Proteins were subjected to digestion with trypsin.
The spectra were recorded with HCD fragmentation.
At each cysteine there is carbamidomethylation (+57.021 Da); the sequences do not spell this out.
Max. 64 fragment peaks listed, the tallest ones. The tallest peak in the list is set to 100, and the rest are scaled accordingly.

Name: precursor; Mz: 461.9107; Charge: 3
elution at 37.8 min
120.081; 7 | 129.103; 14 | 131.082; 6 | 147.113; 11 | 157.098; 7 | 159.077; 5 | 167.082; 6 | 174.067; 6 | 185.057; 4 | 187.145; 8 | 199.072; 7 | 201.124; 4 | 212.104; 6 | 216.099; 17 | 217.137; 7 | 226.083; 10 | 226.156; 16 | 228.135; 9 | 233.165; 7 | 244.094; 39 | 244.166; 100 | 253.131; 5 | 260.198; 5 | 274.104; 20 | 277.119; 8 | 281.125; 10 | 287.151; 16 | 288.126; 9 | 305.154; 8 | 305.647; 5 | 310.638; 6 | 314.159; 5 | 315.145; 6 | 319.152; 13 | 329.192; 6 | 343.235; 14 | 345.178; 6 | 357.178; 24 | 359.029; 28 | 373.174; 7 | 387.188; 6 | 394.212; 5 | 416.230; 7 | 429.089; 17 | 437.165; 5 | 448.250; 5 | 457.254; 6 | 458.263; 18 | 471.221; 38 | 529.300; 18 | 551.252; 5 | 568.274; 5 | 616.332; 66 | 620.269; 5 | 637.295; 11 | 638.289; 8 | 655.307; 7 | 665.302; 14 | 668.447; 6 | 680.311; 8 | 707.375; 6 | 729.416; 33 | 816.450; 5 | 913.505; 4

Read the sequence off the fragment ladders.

The neutral mass of the precursor (m/z 461.9107, 3+) is 1382.710 Da.

y series, C-terminal end first, starting from the mass of water plus a proton (19.018):
y1 147.113: +128.095 = K
y2 244.166: +97.053 = P
y3 343.235: +99.069 = V
y4 458.263: +115.028 = D
y5 529.300: +71.037 = A
y6 616.332: +87.032 = S
y7 729.416: +113.084 = L/I
y8 816.450: +87.034 = S
y9 913.505: +97.055 = P
Last y ion to whole peptide (MH+): 470.21 = residues left unassigned

Take a proton (1.007) as the start and read the b series from the N-terminus:
b2 244.094: +243.087 = a gap (could be D + Q, or E + N, or G + W, in either order)
b3 357.178: +113.084 = L/I
b4 471.221: +114.043 = N
b5 568.274: +97.053 = P
b6 655.307: +87.033 = S

From these steps alone: [243.087]LNPSLSADVPK. Any L could be I.

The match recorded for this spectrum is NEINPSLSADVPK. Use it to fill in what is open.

- NE: calculated 243.086, observed 243.087
Peptide mass: 1382.704 Da (calculated).

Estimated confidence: 99%
Assignments: {"y2": 244.166, "y6": 616.332, "b2": 244.094, "b4": 471.221, "y7": 729.416, "b3": 357.178, "internal SAD": 274.104, "y4": 458.263, "y5": 529.300, "a2": 216.099, "y2-H2O": 226.156, "y3": 343.235, "y1-H2O": 129.103, "b6-H2O": 637.295, "y1": 147.113, "b2-H2O": 226.083, "internal IN": 228.135, "internal SADV": 373.174, "b6": 655.307, "internal LSAD": 387.188, "internal NP": 212.104, "y9++": 457.254, "internal SA-CO": 131.082, "b5-NH3": 551.252, "internal SA": 159.077, "b5": 568.274, "y9-H2O++": 448.250, "y8": 816.450, "internal SL": 201.124, "y9": 913.505}